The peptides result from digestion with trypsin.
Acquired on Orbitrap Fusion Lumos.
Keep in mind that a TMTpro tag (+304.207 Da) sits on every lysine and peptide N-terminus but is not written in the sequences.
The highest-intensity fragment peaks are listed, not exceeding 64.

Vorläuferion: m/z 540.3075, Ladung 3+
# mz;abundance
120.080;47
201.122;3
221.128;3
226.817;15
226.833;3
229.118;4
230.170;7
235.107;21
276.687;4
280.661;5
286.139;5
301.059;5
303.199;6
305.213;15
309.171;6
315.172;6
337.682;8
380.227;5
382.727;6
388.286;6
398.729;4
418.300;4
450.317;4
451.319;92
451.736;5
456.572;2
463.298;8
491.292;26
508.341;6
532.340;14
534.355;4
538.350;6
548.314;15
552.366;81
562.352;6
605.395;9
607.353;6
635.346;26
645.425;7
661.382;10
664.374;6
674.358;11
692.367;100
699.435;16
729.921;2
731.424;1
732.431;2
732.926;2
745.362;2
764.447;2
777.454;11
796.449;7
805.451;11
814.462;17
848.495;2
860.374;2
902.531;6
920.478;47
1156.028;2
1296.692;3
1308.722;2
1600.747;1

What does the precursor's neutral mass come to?
First m/z − 1.00728, then × 3: 1617.901 Da.

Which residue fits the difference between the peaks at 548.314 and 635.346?
Observed difference: 87.032. Matching residue: serine (S). Residue mass: 87.032.

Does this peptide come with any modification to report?
No, none.

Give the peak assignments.
b4 692.367; y1 451.319; y2 552.366; b6 920.478; imm(F) 120.080; b3 635.346; b1 491.292; y4 814.462; y3 699.435; b2 548.314; whole tag 305.213; a5 777.454; b5 805.451; b4-H2O 674.358; a1 463.298; y4-H2O 796.449; a4 664.374; a3 607.353; int GID 286.139; y4-H2O²⁺ 398.729; y2²⁺ 276.687; int ID 229.118; y2-H2O 534.355; int ID-CO 201.122

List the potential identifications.
WGSGIDFTK
P(correct): 99%
Close rivals: -